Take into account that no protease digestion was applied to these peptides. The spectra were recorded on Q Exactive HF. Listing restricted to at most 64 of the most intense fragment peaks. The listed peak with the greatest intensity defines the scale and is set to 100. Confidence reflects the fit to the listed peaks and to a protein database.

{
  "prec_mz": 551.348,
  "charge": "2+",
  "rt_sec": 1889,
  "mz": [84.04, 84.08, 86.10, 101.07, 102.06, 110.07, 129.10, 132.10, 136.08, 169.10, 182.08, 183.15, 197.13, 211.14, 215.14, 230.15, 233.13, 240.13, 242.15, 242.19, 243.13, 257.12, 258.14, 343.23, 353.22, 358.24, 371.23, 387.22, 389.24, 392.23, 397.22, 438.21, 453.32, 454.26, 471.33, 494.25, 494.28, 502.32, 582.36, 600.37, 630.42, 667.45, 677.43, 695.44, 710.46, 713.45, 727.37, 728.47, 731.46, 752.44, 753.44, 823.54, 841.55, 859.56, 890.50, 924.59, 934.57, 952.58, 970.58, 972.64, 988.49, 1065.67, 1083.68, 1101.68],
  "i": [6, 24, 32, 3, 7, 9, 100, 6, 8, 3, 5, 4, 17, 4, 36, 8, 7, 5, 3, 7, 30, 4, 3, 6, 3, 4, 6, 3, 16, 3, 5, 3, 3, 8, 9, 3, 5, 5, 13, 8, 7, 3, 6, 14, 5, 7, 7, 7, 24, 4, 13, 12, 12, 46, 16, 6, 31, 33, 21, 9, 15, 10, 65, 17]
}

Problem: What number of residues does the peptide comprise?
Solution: It contains 9 residues.

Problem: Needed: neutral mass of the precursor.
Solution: The expression (m/z − 1.00728) × 2 evaluates to 1100.681 Da.

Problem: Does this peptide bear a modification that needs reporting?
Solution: No, none.

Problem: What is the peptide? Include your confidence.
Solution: EIKTKIKEL [98%]

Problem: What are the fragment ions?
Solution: 84.04 -> imm E-H2O, 84.08 -> imm K-NH3, 86.10 -> imm L/I, 102.06 -> a1, 132.10 -> y1, 215.14 -> a2, 230.15 -> internal-KT, 240.13 -> internal-KE-H2O, 242.19 -> internal-IK, 243.13 -> b2, 258.14 -> internal-KE, 343.23 -> a3, 353.22 -> b3-H2O, 358.24 -> internal-KTK, 371.23 -> b3, 389.24 -> y3, 454.26 -> b4-H2O, 471.33 -> internal-IKTK, 502.32 -> y4, 582.36 -> b5-H2O, 600.37 -> b5, 630.42 -> y5, 695.44 -> b6-H2O, 713.45 -> b6, 731.46 -> y6, 823.54 -> b7-H2O, 841.55 -> b7, 859.56 -> y7, 952.58 -> b8-H2O, 970.58 -> b8, 972.64 -> y8, 1101.68 -> p

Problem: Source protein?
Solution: Heat shock protein 105 kDa (HSPH1, Q92598), residues 784 to 792.

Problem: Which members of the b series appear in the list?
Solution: b2, b3, b5, b6, b7 and b8.